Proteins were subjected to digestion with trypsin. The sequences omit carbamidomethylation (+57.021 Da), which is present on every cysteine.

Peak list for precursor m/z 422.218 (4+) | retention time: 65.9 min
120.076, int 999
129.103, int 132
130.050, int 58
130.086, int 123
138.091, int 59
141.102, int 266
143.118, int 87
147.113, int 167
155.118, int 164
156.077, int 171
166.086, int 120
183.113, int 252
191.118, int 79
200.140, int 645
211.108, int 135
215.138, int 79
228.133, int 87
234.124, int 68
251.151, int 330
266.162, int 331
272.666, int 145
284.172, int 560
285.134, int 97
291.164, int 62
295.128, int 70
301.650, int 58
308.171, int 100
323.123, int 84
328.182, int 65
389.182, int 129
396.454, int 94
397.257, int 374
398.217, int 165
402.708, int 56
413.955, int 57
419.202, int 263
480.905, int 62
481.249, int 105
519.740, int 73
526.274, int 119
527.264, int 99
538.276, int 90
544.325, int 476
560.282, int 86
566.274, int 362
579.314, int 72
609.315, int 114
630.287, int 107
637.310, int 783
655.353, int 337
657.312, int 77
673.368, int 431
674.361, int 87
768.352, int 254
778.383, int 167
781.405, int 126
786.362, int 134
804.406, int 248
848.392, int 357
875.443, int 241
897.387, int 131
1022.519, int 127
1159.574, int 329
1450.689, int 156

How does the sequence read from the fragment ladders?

The 4+ precursor ion, m/z 422.218, has neutral mass 1684.843 Da.

Beginning at water plus a proton (19.018), read the y ions from the C-terminus:
y1 147.113: +128.095 = K
y2 284.172: +137.059 = H
y3 397.257: +113.085 = L/I
y4 544.325: +147.068 = F
y5 673.368: +129.043 = E
y6 804.406: +131.038 = M
y7 875.443: +71.037 = A
y8 1022.519: +147.076 = F
y9 1159.574: +137.055 = H
What is left from the last y ion to MH+: 526.28 = a gap of unknown composition

Combined: [526.28]HFAMEFLHK. These steps give only the mass of each gap. I and L are not distinguished.

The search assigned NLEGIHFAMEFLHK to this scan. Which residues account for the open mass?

526.28 Da is NLEGI, whose residues add up to 526.275.
Its calculated mass is 1684.840 Da, and the precursor gives 1684.843.

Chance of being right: 99%
Ion assignments:
y1 147.113
y2 284.172
y3 397.257
y4 544.325
y4^2 272.666
y5 673.368
y6 804.406
y6^2 402.708
y7 875.443
y8 1022.519
y9 1159.574
b2 228.133
y1-H2O 129.103
y1-NH3 130.086
y2-H2O 266.162
y5-H2O 655.353
y5-H2O^2 328.182
b2-NH3 211.108
a2 200.140
int GIH 308.171
int IHF 398.217
int EFLH 527.264